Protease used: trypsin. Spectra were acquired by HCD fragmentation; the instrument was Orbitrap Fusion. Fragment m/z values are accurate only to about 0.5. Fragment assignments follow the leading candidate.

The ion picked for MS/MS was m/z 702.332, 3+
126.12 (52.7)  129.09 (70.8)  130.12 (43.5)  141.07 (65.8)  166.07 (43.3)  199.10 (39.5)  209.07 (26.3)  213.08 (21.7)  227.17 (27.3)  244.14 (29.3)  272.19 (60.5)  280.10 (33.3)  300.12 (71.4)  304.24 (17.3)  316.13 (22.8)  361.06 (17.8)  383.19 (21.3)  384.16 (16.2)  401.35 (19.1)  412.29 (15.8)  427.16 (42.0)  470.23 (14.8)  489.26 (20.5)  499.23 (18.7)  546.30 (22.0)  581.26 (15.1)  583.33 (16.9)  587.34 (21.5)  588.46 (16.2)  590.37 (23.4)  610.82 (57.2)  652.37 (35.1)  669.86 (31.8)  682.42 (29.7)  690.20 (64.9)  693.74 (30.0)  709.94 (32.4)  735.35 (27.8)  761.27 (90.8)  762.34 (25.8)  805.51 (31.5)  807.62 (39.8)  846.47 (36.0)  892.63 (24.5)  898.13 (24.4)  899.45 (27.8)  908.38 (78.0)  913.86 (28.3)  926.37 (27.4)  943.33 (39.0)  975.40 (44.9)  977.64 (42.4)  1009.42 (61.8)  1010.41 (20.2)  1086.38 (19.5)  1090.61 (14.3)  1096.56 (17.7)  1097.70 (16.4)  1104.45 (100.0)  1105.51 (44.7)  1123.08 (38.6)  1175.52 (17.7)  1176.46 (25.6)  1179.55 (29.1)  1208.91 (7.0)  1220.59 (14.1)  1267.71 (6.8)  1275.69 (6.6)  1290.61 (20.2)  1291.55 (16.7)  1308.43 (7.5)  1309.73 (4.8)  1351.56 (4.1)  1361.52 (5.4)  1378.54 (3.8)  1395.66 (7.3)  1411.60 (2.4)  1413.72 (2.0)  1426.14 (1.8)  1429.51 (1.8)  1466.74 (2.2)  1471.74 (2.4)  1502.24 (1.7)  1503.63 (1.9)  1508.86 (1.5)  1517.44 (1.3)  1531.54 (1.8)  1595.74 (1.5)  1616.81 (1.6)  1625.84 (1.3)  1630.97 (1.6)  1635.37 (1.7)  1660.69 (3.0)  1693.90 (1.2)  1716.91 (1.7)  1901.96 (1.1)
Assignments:
- 304.24: y2 +ER
- 361.06: y3 +G
- 489.26: y4 +Q
- 690.20: y6 +SN
- 761.27: y7 +A
- 908.38: y8 +F
- 1009.42: y9 +T
- 1179.55: y10 +K(+42.01)
- 1308.43: y11 +E
- 1395.66: y12 +S
- 913.86: y15++ +FPW
- 209.07: b2 +AH
- 280.10: b3 +A
- 141.07: b3++
- 427.16: b4 +F
- 926.37: b8
- 1096.56: b9 +K(+42.01)
- 1616.81: b14
- 581.26: y10-H2O++
- 1290.61: y11-H2O
- 1378.54: y12-NH3
- 1660.69: y14-H2O
- 892.63: b16-H2O++
- 590.37: y10++ or b10-H2O++
- 762.34: y7 isotope
- 1010.41: y9 isotope
- 1291.55: y11-H2O isotope
Candidate sequences:
1. AHAFPWSEK(+42.01)TFASNQGER [0.90]
Modifications: acetylation on K9 | Formula: C94H133N27O29 | Intensity explained: 34%